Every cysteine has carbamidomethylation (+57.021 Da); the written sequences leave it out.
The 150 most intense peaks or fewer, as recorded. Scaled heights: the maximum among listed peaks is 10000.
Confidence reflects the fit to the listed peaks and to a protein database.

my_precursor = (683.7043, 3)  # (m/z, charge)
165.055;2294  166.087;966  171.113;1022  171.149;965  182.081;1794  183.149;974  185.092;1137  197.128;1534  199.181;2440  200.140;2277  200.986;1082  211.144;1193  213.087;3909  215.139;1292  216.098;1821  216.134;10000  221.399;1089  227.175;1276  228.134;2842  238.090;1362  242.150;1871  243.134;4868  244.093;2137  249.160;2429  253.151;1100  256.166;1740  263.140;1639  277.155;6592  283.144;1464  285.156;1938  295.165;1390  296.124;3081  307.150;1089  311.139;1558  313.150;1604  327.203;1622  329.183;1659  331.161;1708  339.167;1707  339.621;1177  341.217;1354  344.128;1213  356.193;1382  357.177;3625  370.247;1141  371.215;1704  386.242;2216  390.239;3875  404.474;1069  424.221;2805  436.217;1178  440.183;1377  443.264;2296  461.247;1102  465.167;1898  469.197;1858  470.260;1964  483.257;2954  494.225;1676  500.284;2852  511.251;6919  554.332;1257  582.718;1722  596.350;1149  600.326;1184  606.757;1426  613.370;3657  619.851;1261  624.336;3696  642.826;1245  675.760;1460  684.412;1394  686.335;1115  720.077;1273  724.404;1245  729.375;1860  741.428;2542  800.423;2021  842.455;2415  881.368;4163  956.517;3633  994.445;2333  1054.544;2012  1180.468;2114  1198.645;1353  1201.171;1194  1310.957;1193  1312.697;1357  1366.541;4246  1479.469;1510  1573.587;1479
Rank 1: SKVANIQSQLENLISKNY
Certainty: 99%
Chemical formula: C89H149N25O30 | Precursor error: +0.4 ppm | Backbone bonds with an ion: 13 of 17 | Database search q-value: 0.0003 | Stretches of unproven order: S1-K2, V3-A4, S8-Q9, L10-E11
Fragment assignments: 182.081 (y1) | 296.124 (y2) | 424.221 (y3) | 511.251 (y4) | 624.336 (y5) | 216.134 (b2) | 386.242 (b4) | 500.284 (b5) | 613.370 (b6) | 741.428 (b7) | 371.215 (b7^2) | 956.517 (b9) | 1198.645 (b11) | 1312.697 (b12) | 494.225 (y4-17) | 483.257 (b5-17) | 724.404 (b7-17) | 285.156 (internal-VAN) | 329.183 (internal-IQS) | 339.167 (internal-LEN-18) | 341.217 (internal-NLI) | 356.193 (internal-NIQ) | 357.177 (internal-LEN) | 443.264 (internal-ISKN) | 470.260 (internal-LENL)

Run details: The sample was taken from Caenorhabditis elegans. Conditions of this sample: strain: syp-4::ha(ie29); gfp::cosa-1(meIs8); genotype: HA-tagged SYP-4, GFP-tagged COSA-1; material: meiotic nuclei from germline; time: young adult (48 hours after L1); medium: peptone-enriched nematode growth medium with E. coli OP50; treatment: bait: anti-HA antibody (SYP-4::HA); extract: anti-HA immunoprecipitation, in-gel digestion. Protease used: chymotrypsin.